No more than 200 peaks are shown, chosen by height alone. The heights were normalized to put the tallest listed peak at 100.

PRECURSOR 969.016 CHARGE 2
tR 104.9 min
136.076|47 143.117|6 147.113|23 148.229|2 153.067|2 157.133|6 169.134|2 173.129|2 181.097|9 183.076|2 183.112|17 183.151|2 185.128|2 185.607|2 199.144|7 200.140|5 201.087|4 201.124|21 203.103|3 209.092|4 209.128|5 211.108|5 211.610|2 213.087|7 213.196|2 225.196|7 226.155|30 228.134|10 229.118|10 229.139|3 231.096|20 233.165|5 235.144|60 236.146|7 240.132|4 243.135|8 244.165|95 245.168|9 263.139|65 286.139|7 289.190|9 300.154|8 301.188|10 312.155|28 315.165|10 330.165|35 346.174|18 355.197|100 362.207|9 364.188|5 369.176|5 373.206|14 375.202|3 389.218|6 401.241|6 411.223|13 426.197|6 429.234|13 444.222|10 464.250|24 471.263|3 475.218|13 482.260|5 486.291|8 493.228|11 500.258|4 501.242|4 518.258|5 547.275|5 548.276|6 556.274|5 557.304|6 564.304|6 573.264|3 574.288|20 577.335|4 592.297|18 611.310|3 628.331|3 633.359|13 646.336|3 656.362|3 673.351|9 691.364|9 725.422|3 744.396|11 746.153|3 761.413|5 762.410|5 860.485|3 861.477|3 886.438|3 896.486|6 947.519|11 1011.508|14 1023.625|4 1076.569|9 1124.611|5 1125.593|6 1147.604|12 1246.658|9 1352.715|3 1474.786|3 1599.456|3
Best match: VYVTEVVAESVQFLEPK
Probability: 99%
Competing matches: none close
Modified residues: none
Chemical formula: C90H141N19O28
Theoretical neutral mass: 1936.0193 Da
Share of listed intensity explained: 76%
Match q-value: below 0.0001
Neutral mass: 1936.017 Da
Peak annotations:
136.076	immonium Y
147.113	y1
173.129	int VT-CO
183.076	int AE-H2O
183.112	int VT-H2O
199.144	int VV
200.140	int VQ-CO
201.087	int AE
201.124	int VT
203.103	int TE-CO
211.108	int EV-H2O
213.087	int TE-H2O
226.155	y2-H2O
228.134	int VQ
229.118	int EV
229.139	int VQ iso1
231.096	int TE
235.144	a2
236.146	a2 iso1
243.135	int LE
244.165	y2
245.168	y2 iso1
263.139	b2
300.154	int VAE
312.155	int VTE-H2O
315.165	int SVQ
330.165	int VTE
346.174	int YVT-H2O
355.197	y3-H2O
362.207	b3
364.188	int YVT
373.206	y3
375.202	int VQF
389.218	int QFL
429.234	int VTEV
486.291	y4
493.228	int YVTE
518.258	int QFLE
564.304	a5
574.288	b5-H2O
592.297	b5
633.359	y5
673.351	b6-H2O
691.364	b6
744.396	y6-NH3
761.413	y6
860.485	y7
861.477	b8
947.519	y8
1076.569	y9
1147.604	y10
1246.658	y11
1474.786	y13

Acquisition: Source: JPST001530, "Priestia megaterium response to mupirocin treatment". Species sampled: Priestia megaterium NBRC 15308 = ATCC 14581. Experimental condition: strain: NBRC 15308 (ATCC 14581). Protease for the digest: trypsin. Which instrument? Q Exactive.